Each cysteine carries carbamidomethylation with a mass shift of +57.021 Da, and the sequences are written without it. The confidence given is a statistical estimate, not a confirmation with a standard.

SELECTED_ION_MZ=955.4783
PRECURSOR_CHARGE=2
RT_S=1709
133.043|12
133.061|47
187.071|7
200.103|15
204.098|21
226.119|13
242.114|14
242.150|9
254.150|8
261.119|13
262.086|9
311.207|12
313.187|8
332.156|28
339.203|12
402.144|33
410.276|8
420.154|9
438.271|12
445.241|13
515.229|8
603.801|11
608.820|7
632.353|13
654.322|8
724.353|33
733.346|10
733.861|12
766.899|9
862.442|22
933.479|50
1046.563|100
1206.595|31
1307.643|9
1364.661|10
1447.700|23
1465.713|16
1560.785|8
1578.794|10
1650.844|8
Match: AGPLVGHTEAICTGTLAGAN
Conf.: 99%
Alternative assignments: none in contention
Elemental formula: C80H132N24O28S; Theoretical neutral mass: 1908.9364 Da; Mass error: +3.0 ppm; Backbone bonds with an ion: 15 of 19; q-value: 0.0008; Protein: FAD-dependent pyridine nucleotide-disulfide oxidoreductase (TEPIRE1_1469, F4LUX7)
Assigned peaks:
immonium C(cam)	133.043
y1	133.061
y2-NH3	187.071
internal AGA	200.103
y2	204.098
b3	226.119
internal LAG	242.150
y3	261.119
internal CT	262.086
a4	311.207
internal LAGA	313.187
y4	332.156
b4	339.203
a5	410.276
internal CTGT	420.154
b5	438.271
y5	445.241
b12^2	603.801
b7	632.353
b13^2	654.322
b15-H2O^2	724.353
b9	862.442
b10	933.479
b11	1046.563
b12	1206.595
b13	1307.643
b14	1364.661
b15-H2O	1447.700
b15	1465.713
b16-H2O	1560.785
b16	1578.794

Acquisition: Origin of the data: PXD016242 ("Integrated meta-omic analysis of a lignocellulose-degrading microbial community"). The sample: organism: SEM1b microbial consortium (Ruminiclostridium thermocellum, Coprothermobacter proteolyticus, Methanothermobacter thermautotrophicus and others); material: cells from culture; medium: spruce cellulose medium; time: 38 h. The protein sample was treated with trypsin for digestion. MS instrument: Q Exactive | fragmentation: HCD.